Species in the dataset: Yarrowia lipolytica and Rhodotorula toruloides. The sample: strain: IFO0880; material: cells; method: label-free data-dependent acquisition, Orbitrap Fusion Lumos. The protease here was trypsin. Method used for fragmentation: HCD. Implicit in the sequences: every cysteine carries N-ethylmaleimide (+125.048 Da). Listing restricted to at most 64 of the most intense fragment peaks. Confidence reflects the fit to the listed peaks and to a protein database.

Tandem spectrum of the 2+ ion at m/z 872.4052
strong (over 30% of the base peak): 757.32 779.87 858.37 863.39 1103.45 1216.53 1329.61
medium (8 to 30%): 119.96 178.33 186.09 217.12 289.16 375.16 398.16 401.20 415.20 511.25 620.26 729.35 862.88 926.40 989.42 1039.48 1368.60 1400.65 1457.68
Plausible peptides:
#1 NATGALLNMTHSDENR | 0.99
Modifications: none
Error: -2.7 ppm
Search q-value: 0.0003
Order not shown by the fragments: N1-A2, S12-E14, N15-R16
Interpreted peaks:
b2	186.09
y2	289.16
b5-NH3	398.16
b5	415.20
b6-NH3	511.25
y5	620.26
y13^2+	729.35
y6	757.32
y14^2+	779.87
y7	858.37
precursor-H2O^2+	863.39
y8	989.42
y9	1103.45
y10	1216.53
y11	1329.61
y12	1400.65
y13	1457.68